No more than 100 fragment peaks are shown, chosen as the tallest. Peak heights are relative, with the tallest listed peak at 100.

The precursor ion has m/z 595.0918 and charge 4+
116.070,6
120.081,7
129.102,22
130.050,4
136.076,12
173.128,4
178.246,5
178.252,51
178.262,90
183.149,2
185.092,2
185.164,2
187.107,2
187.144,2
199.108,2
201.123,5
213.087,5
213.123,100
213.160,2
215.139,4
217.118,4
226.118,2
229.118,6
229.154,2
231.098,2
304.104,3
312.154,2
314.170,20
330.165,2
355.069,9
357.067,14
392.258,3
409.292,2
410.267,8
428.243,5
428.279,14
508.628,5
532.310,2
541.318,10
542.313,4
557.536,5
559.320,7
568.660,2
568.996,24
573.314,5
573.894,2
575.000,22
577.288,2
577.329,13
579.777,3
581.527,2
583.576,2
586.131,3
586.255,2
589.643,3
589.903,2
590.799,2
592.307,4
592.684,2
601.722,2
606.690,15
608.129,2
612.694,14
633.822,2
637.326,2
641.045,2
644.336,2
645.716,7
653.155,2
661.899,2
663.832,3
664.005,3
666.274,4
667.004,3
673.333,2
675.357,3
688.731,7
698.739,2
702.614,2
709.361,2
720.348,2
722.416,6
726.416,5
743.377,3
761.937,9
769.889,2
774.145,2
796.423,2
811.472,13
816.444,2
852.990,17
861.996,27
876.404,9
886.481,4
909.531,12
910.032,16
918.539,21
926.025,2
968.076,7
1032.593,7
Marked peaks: 116.070 [y1 +P] | 213.123 [y2 +P] | 314.170 [y3 +T] | 661.899 [b12++] | 726.416 [b13++ +E] | 761.937 [b14++ +A] | 811.472 [b15++ +V] | 541.318 [b15+++] | 861.996 [b16++ +T] | 575.000 [b16+++] | 918.539 [b17++ +I] | 612.694 [b17+++] | 968.076 [b18++ +V] | 645.716 [b18+++] | 1032.593 [b19++ +E] | 688.731 [b19+++] | 722.416 [b20+++ +T] | 852.990 [b16-H2O++] | 909.531 [b17-H2O++] | 910.032 [b17-NH3++] | 173.128 [int. VT-CO] | 185.164 [int. IV-CO] | 187.144 [int. TI-CO] | 199.108 [int. TP] | 201.123 [int. VT] | 213.087 [int. ET-H2O] | 213.160 [int. IV] | 215.139 [int. TI] | 229.118 [int. EV] | 231.098 [int. ET] | 312.154 [int. VET-H2O] | 330.165 [int. VET]
Plausible peptides:
1. RPGSKVNKKEVVEAVTIVETPP - 0.90
Chemical formula: C105H181N29O33
Calculated monoisotopic mass: 2376.3377 Da
Mass error: +0.2 ppm
Matched intensity: 46%
Cleavages seen: 10 of 21
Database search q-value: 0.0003
Taxon: Homo sapiens
Observed mass: 2376.338 Da

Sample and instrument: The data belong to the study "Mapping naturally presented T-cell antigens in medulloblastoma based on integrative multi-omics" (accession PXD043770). The sample was prepared from Homo sapiens. Recorded for this sample: material: brain tumor tissue; clinical group: medulloblastoma; extract: HLA class II immunoprecipitation (Tü39 and L243). A protease was not used on the sample before the peptides were measured. Mass spectrometer: Orbitrap Fusion Lumos. Fragmentation method: HCD.